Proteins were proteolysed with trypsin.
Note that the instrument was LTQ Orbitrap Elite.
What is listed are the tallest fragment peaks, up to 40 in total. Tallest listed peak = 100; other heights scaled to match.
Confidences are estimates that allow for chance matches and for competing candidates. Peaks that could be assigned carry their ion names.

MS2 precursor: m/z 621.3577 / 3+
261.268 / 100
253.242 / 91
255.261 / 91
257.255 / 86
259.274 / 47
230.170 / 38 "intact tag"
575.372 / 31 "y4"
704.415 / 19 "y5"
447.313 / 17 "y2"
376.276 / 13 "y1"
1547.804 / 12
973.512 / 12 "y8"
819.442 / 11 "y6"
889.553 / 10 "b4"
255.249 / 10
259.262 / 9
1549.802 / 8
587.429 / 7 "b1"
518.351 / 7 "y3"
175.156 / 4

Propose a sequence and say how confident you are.
(+229.16)-K(+229.16)STNGPDEGAAK(+229.16)
Match probability: 99%

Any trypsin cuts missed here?
1: after K1.